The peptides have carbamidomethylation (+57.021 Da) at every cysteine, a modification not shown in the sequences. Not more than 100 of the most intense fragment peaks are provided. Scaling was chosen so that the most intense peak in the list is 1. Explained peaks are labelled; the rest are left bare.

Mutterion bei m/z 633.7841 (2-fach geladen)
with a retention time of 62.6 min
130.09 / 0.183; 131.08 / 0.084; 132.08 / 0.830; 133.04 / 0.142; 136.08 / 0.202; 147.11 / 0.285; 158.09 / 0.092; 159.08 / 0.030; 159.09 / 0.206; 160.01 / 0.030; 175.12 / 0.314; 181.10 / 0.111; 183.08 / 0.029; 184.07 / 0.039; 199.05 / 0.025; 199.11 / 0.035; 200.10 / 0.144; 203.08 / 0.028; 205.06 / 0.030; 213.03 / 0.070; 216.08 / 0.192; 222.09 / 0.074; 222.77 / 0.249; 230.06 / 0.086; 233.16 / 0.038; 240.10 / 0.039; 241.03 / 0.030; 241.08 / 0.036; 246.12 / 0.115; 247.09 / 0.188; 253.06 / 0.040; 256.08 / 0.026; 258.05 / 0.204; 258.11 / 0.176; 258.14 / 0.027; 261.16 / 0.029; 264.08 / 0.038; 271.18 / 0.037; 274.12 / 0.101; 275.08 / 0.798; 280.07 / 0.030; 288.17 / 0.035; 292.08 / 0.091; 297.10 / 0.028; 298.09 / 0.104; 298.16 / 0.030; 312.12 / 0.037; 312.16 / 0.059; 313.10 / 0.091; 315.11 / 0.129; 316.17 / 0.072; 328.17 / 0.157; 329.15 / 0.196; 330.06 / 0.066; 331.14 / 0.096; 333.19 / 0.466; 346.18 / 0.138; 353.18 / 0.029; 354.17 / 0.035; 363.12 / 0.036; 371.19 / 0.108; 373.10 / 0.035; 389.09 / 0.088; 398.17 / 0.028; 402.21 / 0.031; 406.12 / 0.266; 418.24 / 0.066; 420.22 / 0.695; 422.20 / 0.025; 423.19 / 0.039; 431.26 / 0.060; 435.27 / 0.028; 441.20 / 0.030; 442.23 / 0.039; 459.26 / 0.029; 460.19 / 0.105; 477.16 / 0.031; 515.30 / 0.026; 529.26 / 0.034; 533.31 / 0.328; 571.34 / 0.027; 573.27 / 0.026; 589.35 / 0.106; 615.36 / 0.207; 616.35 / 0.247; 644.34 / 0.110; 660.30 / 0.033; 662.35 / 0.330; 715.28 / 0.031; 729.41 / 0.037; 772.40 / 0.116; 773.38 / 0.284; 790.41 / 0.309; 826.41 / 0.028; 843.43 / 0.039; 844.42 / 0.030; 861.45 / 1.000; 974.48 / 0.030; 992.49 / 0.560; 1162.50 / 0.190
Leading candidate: unknown
Measured neutral mass: 1265.554 Da

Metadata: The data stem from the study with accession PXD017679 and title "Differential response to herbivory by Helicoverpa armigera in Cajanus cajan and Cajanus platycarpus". Species sampled: Cajanus cajan. Sample details: material: leaf. The protease used was trypsin. Source instrument: Q Exactive HF.